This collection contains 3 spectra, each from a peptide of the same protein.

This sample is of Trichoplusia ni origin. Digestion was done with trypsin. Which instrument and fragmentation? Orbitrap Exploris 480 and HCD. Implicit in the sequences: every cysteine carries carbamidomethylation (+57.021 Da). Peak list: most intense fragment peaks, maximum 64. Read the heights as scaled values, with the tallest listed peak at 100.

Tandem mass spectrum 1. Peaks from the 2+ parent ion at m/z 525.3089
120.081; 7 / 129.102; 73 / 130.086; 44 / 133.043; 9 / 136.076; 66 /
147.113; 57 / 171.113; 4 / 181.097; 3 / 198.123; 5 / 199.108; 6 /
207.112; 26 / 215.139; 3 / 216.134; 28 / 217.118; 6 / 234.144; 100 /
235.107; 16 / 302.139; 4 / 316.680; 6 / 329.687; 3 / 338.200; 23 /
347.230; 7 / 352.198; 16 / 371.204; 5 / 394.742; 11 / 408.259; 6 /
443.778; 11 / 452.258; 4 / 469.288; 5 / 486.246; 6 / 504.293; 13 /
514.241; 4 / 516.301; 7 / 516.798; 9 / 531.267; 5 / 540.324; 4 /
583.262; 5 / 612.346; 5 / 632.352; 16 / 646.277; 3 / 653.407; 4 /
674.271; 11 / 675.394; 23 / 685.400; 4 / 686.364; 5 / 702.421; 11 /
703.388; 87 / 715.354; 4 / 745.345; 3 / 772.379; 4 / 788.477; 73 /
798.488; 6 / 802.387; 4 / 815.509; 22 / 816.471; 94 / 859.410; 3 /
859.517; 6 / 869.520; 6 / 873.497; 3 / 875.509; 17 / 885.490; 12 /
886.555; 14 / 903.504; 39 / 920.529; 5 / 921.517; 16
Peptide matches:
  YAIRQAISK | 99%
Fragment matches: 129.102 is y1-H2O | 130.086 is y1-NH3 | 136.076 is immonium Y | 147.113 is y1 | 207.112 is a2 | 216.134 is y2-H2O | 217.118 is y2-NH3 | 234.144 is y2 | 235.107 is b2 | 316.680 is b5++ | 347.230 is y3 | 352.198 is b6++ | 408.259 is y7++ | 443.778 is y8++ | 452.258 is b8++ | 469.288 is int(AIRQ) | 504.293 is b4 | 516.301 is precursor-H2O++ | 516.798 is precursor-NH3++ | 632.352 is b5 | 675.394 is a6 | 685.400 is y6-NH3 | 686.364 is b6-NH3 | 702.421 is y6 | 703.388 is b6 | 788.477 is a7 | 798.488 is y7-NH3 | 815.509 is y7 | 816.471 is b7 | 869.520 is y8-NH3 | 875.509 is a8 | 885.490 is b8-H2O | 886.555 is y8 | 903.504 is b8

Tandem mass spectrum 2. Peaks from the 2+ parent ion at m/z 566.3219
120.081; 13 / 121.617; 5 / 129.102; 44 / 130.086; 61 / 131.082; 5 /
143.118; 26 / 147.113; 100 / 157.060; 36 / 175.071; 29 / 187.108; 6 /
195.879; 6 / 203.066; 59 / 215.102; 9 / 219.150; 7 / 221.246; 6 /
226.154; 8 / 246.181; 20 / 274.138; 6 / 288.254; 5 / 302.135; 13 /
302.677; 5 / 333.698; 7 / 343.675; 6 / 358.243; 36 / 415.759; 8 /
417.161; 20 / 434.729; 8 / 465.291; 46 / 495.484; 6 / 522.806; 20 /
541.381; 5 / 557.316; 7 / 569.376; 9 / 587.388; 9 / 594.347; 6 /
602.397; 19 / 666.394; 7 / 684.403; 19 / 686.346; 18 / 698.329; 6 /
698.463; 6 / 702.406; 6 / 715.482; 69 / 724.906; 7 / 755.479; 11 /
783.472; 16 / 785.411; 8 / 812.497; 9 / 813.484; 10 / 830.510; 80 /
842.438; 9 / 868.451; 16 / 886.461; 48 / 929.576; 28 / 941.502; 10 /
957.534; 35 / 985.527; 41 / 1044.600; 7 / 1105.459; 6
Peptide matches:
  SDVDIRVTVK | 99%
Fragment matches: 129.102 is y1-H2O | 130.086 is y1-NH3 | 147.113 is y1 | 175.071 is a2 | 187.108 is int(DV-CO) | 203.066 is b2 | 215.102 is int(DV) | 246.181 is y2 | 274.138 is a3 | 302.135 is b3 | 343.675 is b6++ | 358.243 is y6++ | 415.759 is y7++ | 417.161 is b4 | 434.729 is b8-H2O++ | 465.291 is y8++ | 522.806 is y9++ | 557.316 is precursor-H2O++ | 602.397 is y5 | 686.346 is b6 | 715.482 is y6 | 785.411 is b7 | 812.497 is y7-H2O | 813.484 is y7-NH3 | 830.510 is y7 | 868.451 is b8-H2O | 886.461 is b8 | 929.576 is y8 | 957.534 is a9 | 985.527 is b9 | 1044.600 is y9

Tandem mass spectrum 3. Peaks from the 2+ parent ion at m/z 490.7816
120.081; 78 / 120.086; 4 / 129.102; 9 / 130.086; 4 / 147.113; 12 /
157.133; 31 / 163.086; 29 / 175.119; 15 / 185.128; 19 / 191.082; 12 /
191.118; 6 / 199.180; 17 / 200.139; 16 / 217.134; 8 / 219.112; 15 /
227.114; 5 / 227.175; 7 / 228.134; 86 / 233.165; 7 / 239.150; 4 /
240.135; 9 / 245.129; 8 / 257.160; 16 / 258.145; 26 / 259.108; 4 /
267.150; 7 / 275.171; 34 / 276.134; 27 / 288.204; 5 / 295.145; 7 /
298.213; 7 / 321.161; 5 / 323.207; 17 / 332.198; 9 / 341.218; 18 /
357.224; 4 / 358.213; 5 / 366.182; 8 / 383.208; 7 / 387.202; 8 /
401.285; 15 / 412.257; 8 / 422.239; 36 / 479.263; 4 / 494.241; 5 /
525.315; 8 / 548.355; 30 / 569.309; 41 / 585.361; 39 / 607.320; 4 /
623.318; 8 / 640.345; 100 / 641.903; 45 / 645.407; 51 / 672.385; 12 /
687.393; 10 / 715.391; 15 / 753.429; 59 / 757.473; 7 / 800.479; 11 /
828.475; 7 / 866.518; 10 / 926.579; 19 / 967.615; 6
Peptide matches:
  [+43.0058]-ALIAFFQK | 85%
Fragment matches: 120.081 is immonium F | 129.102 is y1-H2O | 130.086 is y1-NH3 | 147.113 is y1 | 157.133 is int(IA-CO) | 185.128 is int(IA) | 191.118 is int(AF-CO) | 199.180 is int(LI-CO) | 200.139 is a2 | 219.112 is int(AF) | 227.175 is int(LI) | 228.134 is b2 | 257.160 is y2-H2O | 258.145 is y2-NH3 | 267.150 is int(FF-CO) | 275.171 is y2 | 276.134 is int(FQ) | 295.145 is int(FF) | 298.213 is int(LIA) | 323.207 is b3-H2O | 332.198 is int(IAF) | 341.218 is b3 | 366.182 is int(AFF) | 412.257 is b4 | 422.239 is y3 | 479.263 is int(IAFF) | 494.241 is int(AFFQ) | 569.309 is y4 | 623.318 is y5-NH3 | 640.345 is y5 | 753.429 is y6 | 866.518 is y7

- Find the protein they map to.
  Small ribosomal subunit protein uS9 (LOC113500369, A0A7E5W8Z9).

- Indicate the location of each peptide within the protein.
  SDVDIRVTVK (76-85), YAIRQAISK (94-102), ALIAFFQK (103-110).

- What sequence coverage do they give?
  That is 27 of 158 residues, so 17%.